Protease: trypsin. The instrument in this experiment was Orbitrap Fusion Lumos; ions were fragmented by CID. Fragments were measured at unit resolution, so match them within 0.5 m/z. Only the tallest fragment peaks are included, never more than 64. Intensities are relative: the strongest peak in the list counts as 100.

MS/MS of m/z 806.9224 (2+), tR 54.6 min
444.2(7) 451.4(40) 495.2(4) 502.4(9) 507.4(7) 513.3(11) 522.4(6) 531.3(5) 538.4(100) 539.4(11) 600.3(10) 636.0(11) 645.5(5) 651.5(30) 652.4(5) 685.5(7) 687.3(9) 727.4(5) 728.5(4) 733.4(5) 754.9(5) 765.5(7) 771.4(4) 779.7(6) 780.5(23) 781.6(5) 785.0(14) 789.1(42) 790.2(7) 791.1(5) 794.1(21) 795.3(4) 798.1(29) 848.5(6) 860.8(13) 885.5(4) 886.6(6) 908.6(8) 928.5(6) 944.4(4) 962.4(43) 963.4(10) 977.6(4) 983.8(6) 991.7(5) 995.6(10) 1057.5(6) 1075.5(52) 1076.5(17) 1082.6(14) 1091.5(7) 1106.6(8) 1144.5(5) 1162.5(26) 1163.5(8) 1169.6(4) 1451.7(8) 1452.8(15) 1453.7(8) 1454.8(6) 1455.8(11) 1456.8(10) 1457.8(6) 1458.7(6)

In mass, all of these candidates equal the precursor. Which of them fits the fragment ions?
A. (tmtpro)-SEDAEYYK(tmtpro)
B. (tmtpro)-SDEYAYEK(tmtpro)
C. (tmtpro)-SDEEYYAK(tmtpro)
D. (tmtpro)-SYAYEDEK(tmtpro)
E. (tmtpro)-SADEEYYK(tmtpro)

Candidate C. How many b and y ions does each candidate match? 4 for A, 6 for B, 12 for C, 3 for D and 2 for E.

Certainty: 99%
Interpreted peaks:
mz,ion
451.4,y1
798.1,p-H2O 2+
1162.5,b7
636.0,b3
1163.5,b7 isotope
1106.6,y6
507.4,b2
765.5,b4
685.5,y3
1091.5,b6
522.4,y2
848.5,y4
928.5,b5
1144.5,b7-H2O
977.6,y5